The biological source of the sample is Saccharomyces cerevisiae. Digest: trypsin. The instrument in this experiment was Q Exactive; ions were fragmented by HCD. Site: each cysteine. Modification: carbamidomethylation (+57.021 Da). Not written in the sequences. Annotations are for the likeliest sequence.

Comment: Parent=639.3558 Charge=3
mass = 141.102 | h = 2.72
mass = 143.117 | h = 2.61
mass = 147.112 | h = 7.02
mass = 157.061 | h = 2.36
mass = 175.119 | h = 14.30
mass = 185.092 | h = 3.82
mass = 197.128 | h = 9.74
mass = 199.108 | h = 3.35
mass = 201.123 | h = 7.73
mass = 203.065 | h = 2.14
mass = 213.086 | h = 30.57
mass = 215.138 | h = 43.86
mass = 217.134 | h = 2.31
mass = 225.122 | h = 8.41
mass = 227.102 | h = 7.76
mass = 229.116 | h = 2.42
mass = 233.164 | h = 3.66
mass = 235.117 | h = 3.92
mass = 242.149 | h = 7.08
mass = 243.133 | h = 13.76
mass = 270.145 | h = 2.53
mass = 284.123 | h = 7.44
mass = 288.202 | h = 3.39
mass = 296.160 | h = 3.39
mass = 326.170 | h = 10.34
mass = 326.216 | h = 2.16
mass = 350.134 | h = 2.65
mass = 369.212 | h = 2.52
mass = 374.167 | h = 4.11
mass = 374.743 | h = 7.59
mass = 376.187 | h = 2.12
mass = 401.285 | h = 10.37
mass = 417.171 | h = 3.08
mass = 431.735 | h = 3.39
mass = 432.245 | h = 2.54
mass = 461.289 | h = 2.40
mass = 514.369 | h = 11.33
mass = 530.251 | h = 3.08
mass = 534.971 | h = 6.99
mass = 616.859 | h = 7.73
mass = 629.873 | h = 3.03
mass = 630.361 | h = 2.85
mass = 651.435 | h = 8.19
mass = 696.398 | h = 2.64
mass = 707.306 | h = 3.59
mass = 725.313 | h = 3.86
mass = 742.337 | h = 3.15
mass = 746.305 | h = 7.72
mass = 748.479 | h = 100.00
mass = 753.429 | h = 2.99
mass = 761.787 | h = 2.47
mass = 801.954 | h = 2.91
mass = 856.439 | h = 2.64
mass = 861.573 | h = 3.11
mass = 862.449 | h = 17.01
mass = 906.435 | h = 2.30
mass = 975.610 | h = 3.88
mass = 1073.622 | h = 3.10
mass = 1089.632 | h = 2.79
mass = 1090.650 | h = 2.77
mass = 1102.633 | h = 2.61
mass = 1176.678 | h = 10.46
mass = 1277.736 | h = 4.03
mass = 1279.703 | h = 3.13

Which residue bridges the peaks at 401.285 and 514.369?
The observed gap, 113.084, agrees with the residue mass of leucine or isoleucine (L/I), 113.084.

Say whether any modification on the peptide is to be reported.
No, nothing to report.

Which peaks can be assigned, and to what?
175.119 (y1), 288.202 (y2), 401.285 (y3), 514.369 (y4), 651.435 (y5), 326.216 (y5(2+)), 748.479 (y6), 374.743 (y6(2+)), 861.573 (y7), 975.610 (y8), 1089.632 (y9), 1176.678 (y10), 1277.736 (y11), 753.429 (y13(2+)), 801.954 (y14(2+)), 534.971 (y14(3+)), 243.133 (b2), 630.361 (y11-H2O(2+)), 225.122 (b2-H2O), 296.160 (b3-H2O), 215.138 (a2), 185.092 (internal-PD-CO), 201.123 (internal-DL-CO), 213.086 (internal-PD), 229.116 (internal-DL), 235.117 (internal-PH), 284.123 (internal-APD), 326.170 (internal-PDL), 417.171 (internal-TSNN)

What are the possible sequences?
EIAPDLTSNNIPHIILR
Match confidence: near certain